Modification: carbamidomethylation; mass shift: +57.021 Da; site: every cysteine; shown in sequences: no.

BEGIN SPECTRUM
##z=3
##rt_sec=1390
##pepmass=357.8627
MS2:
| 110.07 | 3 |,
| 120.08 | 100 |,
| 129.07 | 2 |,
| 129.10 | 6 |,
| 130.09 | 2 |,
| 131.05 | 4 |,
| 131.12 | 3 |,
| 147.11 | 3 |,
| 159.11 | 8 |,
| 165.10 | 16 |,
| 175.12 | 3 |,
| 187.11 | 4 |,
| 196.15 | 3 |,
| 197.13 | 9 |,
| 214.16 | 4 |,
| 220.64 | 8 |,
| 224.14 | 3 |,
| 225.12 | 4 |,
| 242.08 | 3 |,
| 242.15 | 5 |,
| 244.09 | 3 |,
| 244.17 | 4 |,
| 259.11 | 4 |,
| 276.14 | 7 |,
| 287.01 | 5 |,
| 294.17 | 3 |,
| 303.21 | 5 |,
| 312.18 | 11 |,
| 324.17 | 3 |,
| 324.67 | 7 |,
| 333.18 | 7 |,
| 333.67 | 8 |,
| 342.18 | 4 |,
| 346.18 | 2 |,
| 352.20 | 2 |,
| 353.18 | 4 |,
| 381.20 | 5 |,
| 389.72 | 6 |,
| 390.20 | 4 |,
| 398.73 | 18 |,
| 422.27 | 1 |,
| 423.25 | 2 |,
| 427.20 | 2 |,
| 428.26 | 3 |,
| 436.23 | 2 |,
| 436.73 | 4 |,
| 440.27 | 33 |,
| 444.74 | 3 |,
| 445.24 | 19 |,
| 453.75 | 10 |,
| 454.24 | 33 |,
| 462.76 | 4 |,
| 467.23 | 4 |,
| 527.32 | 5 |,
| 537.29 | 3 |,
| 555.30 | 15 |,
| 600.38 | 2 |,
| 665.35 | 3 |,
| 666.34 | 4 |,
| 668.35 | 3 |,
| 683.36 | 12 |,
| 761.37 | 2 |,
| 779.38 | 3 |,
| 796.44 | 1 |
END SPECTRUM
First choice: FQLQDHRK
Probability: 99%
Monoisotopic mass: 1070.5621 Da
Precursor mass error: +3.9 ppm
Intensity explained: 66%
Bonds covered: 7 of 7
Protein: Serine/threonine-protein phosphatase with EF-hands 1 (PPEF1, O14829)
Protein positions: 492-499
Organism: Homo sapiens
Measured neutral mass: 1070.566 Da
Order taken from the database: none
Interpreted peaks: 147.11 y1; 303.21 y2; 440.27 y3; 220.64 y3++; 555.30 y4; 683.36 y5; 342.18 y5++; 796.44 y6; 398.73 y6++; 462.76 y7++; 276.14 b2; 129.10 y1-H2O; 130.09 y1-NH3; 422.27 y3-H2O; 423.25 y3-NH3; 537.29 y4-H2O; 665.35 y5-H2O; 666.34 y5-NH3; 333.18 y5-H2O++; 333.67 y5-NH3++; 389.72 y6-H2O++; 453.75 y7-H2O++; 454.24 y7-NH3++; 259.11 b2-NH3; 214.16 int(QL-CO); 242.15 int(QL); 244.09 int(QD); 294.17 int(HR); 110.07 imm H; 120.08 imm F

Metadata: The sample material stems from Homo sapiens. Fragmentation method: HCD.